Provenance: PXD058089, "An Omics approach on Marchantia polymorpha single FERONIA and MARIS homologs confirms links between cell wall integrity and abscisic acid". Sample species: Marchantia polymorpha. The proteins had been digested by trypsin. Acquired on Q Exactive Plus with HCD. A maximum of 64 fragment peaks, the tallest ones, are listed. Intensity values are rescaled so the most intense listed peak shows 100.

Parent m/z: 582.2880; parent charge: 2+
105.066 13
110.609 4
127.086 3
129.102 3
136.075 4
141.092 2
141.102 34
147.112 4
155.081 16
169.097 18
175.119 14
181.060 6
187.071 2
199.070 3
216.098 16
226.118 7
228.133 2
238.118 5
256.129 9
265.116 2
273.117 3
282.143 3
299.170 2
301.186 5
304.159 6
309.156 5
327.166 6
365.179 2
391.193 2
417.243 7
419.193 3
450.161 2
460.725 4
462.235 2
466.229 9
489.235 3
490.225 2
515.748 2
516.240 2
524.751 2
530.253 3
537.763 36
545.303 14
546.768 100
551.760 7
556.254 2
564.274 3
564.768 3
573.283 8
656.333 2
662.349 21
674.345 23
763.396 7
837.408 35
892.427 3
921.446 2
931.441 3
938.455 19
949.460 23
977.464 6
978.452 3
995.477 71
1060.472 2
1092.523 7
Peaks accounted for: 546.77 y9++, 995.48 y8, 537.76 y9-H2O++, 837.41 y6, 141.10 a2, 674.35 y5, 938.46 y7, 169.10 b2, 155.08 int(PG), 175.12 y1, 545.30 y4, 256.13 int(PGT), 573.28 precursor-H2O++, 417.24 y3, 1092.52 y9, 226.12 b3, 304.16 y2, 977.46 y8-H2O, 327.17 b4, 309.16 b4-H2O, 238.12 int(PGT-H2O), 460.73 y7-H2O++, 136.08 imm Y, 419.19 int(PGTY), 127.09 int(PG-CO), 489.24 y8-H2O++, 978.45 y8-NH3, 299.17 a4, 656.33 y5-H2O, 265.12 int(TY), 490.23 b5, 462.24 a5
Plausible peptides:
1) APGTYEQLER (firm, 99%)
Calculated monoisotopic mass: 1162.5619 Da | Matched intensity: 74% | From protein: glutamate-1-semialdehyde 2,1-aminomutase (MARPO_0094s0038, A0A2R6WG96) | Position in protein: 374-383 | Measured neutral mass: 1162.561 Da